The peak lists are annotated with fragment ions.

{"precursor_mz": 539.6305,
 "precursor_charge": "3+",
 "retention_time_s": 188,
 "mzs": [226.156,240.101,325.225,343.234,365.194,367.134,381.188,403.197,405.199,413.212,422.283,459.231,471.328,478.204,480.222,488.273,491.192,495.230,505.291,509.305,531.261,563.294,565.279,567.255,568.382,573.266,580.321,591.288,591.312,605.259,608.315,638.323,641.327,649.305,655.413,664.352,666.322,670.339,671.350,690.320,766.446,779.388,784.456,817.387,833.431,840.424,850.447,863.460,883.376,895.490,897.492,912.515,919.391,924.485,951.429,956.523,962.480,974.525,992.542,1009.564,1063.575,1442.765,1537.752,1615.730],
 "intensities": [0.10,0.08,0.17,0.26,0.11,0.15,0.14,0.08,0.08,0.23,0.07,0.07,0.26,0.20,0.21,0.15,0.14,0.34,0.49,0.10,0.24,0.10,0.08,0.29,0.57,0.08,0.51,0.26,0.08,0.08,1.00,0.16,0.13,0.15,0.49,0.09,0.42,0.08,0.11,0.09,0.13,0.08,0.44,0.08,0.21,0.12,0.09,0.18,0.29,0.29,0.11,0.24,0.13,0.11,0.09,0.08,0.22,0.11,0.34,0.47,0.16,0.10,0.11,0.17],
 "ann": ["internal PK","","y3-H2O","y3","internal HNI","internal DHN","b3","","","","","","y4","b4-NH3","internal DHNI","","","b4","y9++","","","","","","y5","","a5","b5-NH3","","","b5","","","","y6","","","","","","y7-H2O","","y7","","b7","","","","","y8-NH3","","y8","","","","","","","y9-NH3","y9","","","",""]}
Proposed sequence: KDHNIPQESPKPVK - confident, 99%
Monoisotopic mass: 1615.8682 Da
Error: +0.9 ppm
Matched intensity: 58%
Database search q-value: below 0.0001
Order not shown by the fragments: K1-H3, P12-K14

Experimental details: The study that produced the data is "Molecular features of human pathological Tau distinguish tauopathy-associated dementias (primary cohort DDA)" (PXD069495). The sample was prepared from Homo sapiens. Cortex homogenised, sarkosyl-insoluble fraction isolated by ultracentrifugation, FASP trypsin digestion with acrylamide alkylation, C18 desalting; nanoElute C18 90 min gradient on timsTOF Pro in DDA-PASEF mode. Conditions of this sample: material: cerebral cortex; clinical group: chronic traumatic encephalopathy; extract: sarkosyl-insoluble fraction. Enzymatic digestion was performed using trypsin. The instrument used was timsTOF Pro.